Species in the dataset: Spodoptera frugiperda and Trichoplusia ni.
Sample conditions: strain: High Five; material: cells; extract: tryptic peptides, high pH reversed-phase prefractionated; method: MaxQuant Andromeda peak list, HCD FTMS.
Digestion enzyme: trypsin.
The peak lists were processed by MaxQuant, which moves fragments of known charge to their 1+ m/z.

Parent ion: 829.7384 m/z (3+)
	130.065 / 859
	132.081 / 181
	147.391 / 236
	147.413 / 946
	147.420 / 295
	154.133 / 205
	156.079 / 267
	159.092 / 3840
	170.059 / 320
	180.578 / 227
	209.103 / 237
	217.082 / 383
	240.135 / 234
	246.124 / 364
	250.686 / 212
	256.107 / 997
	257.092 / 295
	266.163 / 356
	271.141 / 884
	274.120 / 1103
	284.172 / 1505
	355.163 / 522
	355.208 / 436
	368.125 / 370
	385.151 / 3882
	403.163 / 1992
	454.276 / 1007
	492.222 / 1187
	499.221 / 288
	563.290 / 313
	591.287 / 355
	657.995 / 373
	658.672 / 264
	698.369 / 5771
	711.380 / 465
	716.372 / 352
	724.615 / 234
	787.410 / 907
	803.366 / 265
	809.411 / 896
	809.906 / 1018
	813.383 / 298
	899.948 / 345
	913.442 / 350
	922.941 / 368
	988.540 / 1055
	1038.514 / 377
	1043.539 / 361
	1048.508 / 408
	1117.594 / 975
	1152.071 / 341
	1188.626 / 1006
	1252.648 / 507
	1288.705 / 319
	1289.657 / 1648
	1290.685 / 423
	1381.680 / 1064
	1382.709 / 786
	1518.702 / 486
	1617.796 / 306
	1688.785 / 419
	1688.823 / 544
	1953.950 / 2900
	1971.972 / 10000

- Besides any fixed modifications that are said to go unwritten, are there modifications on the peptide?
  No, none.

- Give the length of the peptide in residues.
  22 residues.

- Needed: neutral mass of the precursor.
  Taking the proton mass 1.00728 off the m/z and then multiplying by 3 gives 2486.193 Da.

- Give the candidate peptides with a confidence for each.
  WSELPAADHVETLNHAFDVAHK (confidence 0.99)

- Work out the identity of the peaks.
  159.092 imm W | 209.103 internal HA | 217.082 internal SE | 240.135 internal PAA | 246.124 a2 | 256.107 b2-H2O | 266.163 y2-H2O | 274.120 b2 | 284.172 y2 | 355.163 internal PAAD | 355.208 y3 | 385.151 b3-H2O | 403.163 b3 | 454.276 y4 | 492.222 internal PAADH | 591.287 internal PAADHV | 698.369 y6-H2O | 716.372 y6 | 787.410 y7 | 809.411 y14²⁺ | 809.906 y14²⁺ iso1 | 1038.514 y9 | 1252.648 y11 | 1381.680 y12 | 1617.796 y14 | 1953.950 y18-H2O | 1971.972 y18

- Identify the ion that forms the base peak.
  For m/z 1971.972, the assignment is y18: the last 18 residues (PAADHVETLNHAFDVAHK), charge 1+.

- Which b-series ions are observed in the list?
  b2 and b3.

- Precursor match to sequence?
  With a calculated m/z of 829.7399, the error comes to -1.8 ppm.